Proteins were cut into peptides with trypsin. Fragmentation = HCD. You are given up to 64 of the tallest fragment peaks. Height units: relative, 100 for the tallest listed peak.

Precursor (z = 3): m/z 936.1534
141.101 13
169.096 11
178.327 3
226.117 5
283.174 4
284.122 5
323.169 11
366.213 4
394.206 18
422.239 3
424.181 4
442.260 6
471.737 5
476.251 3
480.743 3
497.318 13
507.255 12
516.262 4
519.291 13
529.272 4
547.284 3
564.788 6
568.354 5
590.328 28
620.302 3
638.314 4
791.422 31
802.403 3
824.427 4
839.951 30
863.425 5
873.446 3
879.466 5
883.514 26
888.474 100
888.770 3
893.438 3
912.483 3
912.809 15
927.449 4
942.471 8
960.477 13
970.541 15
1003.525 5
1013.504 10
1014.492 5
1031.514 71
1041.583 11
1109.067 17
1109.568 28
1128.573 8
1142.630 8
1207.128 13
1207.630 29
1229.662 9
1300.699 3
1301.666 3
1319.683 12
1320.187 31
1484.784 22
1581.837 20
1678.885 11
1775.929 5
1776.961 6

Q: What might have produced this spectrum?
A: APPQPVPADSAPPPPSASTASPAFAPPRK
Probability correct: 95%
Alternative assignments: PAPQPVPADSAPPPPSASTASPAFAPPRK 5%
The order of two neighbouring residues is in doubt.

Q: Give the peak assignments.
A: {"a2": 141.101, "b2": 169.096, "int. PQ": 226.117, "int. PAD": 284.122, "int. PPQ": 323.169, "a4": 366.213, "b4": 394.206, "int. PQPV": 422.239, "y8++": 442.260, "int. PPPPS": 476.251, "y4": 497.318, "int. PPQPV": 519.291, "int. PPPPSA": 547.284, "y5": 568.354, "b6": 590.328, "y16++": 791.422, "y17++": 839.951, "b9": 873.446, "y18-H2O++": 879.466, "y8": 883.514, "y18++": 888.474, "b10-H2O": 942.471, "b10": 960.477, "y9": 970.541, "a11": 1003.525, "b11-H2O": 1013.504, "b11-NH3": 1014.492, "b11": 1031.514, "y10": 1041.583, "y23++": 1109.067, "y23++ 13C": 1109.568, "b12": 1128.573, "y11": 1142.630, "y25++": 1207.128, "y25++ 13C": 1207.630, "y12": 1229.662, "y13": 1300.699, "y27++": 1319.683, "y27++ 13C": 1320.187, "y15": 1484.784, "y16": 1581.837, "y17": 1678.885, "y18": 1775.929}